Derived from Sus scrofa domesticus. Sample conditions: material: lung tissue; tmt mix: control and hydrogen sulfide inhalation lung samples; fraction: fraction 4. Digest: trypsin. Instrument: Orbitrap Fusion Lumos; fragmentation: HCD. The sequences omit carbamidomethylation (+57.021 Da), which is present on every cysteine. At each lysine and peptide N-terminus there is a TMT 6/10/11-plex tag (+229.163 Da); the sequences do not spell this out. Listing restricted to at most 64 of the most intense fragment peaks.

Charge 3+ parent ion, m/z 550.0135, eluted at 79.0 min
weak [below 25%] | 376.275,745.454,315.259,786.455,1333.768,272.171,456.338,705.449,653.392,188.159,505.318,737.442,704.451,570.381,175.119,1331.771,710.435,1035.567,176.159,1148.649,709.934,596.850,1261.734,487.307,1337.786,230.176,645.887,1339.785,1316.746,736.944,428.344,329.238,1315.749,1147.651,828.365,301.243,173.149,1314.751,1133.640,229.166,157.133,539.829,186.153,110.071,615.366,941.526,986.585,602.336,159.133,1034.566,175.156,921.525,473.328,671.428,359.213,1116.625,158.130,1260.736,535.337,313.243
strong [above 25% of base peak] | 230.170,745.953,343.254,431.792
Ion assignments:
mz,ion
376.275,y1
505.318,y2
431.792,y3²⁺
539.829,y5²⁺
596.850,y6²⁺
653.392,y7²⁺
343.254,b1
456.338,b2
570.381,b3
671.428,b4
786.455,b5
487.307,y2-H2O
315.259,a1
428.344,a2
602.336,internal-DKE
230.170,cleaved tag
Candidate: LINTDKEK
Confidence: 99%
PTMs: only the fixed ones | Chemical formula: C65[13C]12H133N14[15N]3O21 | Calculated monoisotopic mass: 1647.0176 Da | Precursor mass error: +0.7 ppm | Share of listed intensity explained: 48% | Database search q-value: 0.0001 | Taxon: Sus scrofa | Neutral mass: 1647.019 Da